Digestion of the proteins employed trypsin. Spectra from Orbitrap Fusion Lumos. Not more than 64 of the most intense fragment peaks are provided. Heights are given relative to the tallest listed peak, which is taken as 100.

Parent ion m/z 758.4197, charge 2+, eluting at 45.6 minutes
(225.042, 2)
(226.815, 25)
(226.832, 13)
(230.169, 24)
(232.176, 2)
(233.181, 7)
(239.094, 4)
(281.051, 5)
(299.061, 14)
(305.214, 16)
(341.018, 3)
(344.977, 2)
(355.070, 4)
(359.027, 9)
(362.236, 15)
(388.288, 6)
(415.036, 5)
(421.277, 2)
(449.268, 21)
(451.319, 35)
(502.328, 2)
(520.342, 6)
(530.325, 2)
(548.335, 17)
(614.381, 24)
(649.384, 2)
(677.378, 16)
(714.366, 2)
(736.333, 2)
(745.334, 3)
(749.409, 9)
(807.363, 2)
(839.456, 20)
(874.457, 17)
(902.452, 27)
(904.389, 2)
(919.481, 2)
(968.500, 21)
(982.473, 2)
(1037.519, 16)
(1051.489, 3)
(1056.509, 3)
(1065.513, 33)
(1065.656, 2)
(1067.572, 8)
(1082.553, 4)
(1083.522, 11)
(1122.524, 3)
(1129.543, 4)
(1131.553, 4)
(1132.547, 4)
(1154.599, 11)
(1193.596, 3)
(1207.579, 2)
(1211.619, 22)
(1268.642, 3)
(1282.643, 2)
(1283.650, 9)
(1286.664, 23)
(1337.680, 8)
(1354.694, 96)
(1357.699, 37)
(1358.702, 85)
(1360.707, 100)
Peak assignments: {"y1 +K[+304.2071]": 451.319, "y2 +Y": 614.381, "y5 +N[-17.0265]GA": 839.456, "y6 +E": 968.500, "y7 +V": 1067.572, "y8 +S": 1154.599, "b1 +[+304.2071]-G": 362.236, "b2 +S": 449.268, "b3 +V": 548.335, "b4 +E": 677.378, "b7 +N[-17.0265]GA": 902.452, "b8 +Y": 1065.513, "b3-H2O": 530.325, "a2": 421.277, "a3": 520.342, "a4": 649.384, "a7": 874.457, "a8": 1037.519, "parent-H2O++": 749.409, "intact tag": 305.214}
Proposed peptide: [+304.2071]-GSVEN[-17.0265]GAYK[+304.2071] (prob. 70%)